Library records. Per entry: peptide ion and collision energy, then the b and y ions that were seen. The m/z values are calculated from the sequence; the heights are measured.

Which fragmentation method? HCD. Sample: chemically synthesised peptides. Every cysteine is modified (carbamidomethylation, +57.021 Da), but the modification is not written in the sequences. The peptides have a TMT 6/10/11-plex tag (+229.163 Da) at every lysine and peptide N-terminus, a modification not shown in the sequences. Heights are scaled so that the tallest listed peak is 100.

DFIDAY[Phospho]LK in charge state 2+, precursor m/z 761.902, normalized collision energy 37
(345.197, 95.0) <b1>,
(376.276, 78.0) <y1>,
(489.360, 27.0) <y2>,
(492.266, 70.0) <b2>,
(605.350, 36.0) <b3>,
(720.377, 100.0) <b4>,
(732.389, 16.0) <y3>,
(791.414, 30.0) <b5>,
(803.427, 54.0) <y4>,
(918.453, 30.0) <y5>,
(1031.538, 15.0) <y6>,
(1034.443, 18.0) <b6>,
(1147.527, 9.0) <b7>,
(1178.606, 15.0) <y7>

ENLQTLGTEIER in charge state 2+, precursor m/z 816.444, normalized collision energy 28
(175.119, 100.0) <y1>,
(304.162, 20.0) <y2>,
(359.213, 70.0) <b1>,
(417.246, 51.0) <y3>,
(473.256, 30.0) <b2>,
(546.288, 11.0) <y4>,
(586.340, 39.0) <b3>,
(704.357, 30.0) <y6>,
(714.398, 53.0) <b4>,
(918.489, 41.0) <y8>,
(928.530, 39.0) <b6>,
(985.552, 17.0) <b7>,
(1046.548, 45.0) <y9>,
(1086.599, 14.0) <b8>,
(1159.632, 20.0) <y10>,
(1215.642, 49.0) <b9>,
(1273.675, 41.0) <y11>,
(1328.726, 14.0) <b10>,
(1457.769, 40.0) <b11>

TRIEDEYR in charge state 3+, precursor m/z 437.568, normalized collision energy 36
(175.119, 34.0) <y1>,
(244.163, 16.0) <b2 2+>,
(300.705, 1.0) <b3 2+>,
(331.218, 7.0) <b1>,
(338.182, 67.0) <y2>,
(365.226, 14.0) <b4 2+>,
(422.740, 100.0) <b5 2+>,
(467.225, 36.0) <y3>,
(487.261, 43.0) <b6 2+>,
(490.743, 3.0) <y7 2+>,
(568.793, 9.0) <b7 2+>,
(582.252, 28.0) <y4>,
(711.294, 20.0) <y5>,
(824.378, 10.0) <y6>,
(844.473, 2.0) <b5>,
(973.515, 2.0) <b6>

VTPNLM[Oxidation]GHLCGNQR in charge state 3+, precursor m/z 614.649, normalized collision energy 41
(175.119, 39.0) <y1>,
(303.178, 6.0) <y2>,
(329.239, 39.0) <b1>,
(417.220, 3.0) <y3>,
(430.286, 100.0) <b2>,
(442.711, 12.0) <y7 2+>,
(471.222, 3.0) <y8 2+>,
(474.242, 25.0) <y4>,
(548.295, 2.0) <b8 2+>,
(634.273, 77.0) <y5>,
(641.382, 100.0) <b4>,
(747.357, 75.0) <y6>,
(754.466, 28.0) <b5>,
(884.416, 15.0) <y7>,
(901.501, 4.0) <b6>,
(941.437, 32.0) <y8>,
(958.523, 5.0) <b7>,
(1088.472, 1.0) <y9>

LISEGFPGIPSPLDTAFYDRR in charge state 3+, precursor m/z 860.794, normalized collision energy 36
(166.114, 32.6) <y2 2+>,
(175.119, 31.5) <y1>,
(305.159, 1.1) <y4 2+>,
(331.220, 54.0) <y2>,
(343.254, 31.5) <b1>,
(378.693, 3.4) <y5 2+>,
(414.212, 4.5) <y6 2+>,
(446.247, 2.2) <y3>,
(456.338, 25.9) <b2>,
(464.735, 66.3) <y7 2+>,
(522.249, 3.4) <y8 2+>,
(543.370, 11.2) <b3>,
(609.310, 2.2) <y4>,
(627.317, 23.6) <y10 2+>,
(670.833, 5.6) <y11 2+>,
(672.413, 21.4) <b4>,
(719.360, 56.2) <y12 2+>,
(729.434, 62.9) <b5>,
(756.379, 2.2) <y5>,
(775.902, 3.4) <y13 2+>,
(804.412, 1.1) <y14 2+>,
(827.416, 2.2) <y6>,
(852.939, 15.7) <y15 2+>,
(876.503, 100.0) <b6>,
(926.473, 2.2) <y16 2+>,
(928.464, 13.5) <y7>,
(954.984, 9.0) <y17 2+>,
(973.556, 4.5) <b7>,
(1019.505, 2.2) <y18 2+>,
(1030.577, 78.7) <b8>,
(1043.490, 3.4) <y8>,
(1063.021, 9.0) <y19 2+>,
(1119.563, 9.0) <y20 2+>,
(1143.661, 37.1) <b9>,
(1156.575, 1.1) <y9>,
(1203.631, 4.5) <b20 2+>,
(1253.627, 4.5) <y10>,
(1327.746, 2.2) <b11>,
(1340.659, 2.2) <y11>,
(1437.712, 12.4) <y12>,
(1652.910, 2.2) <b14>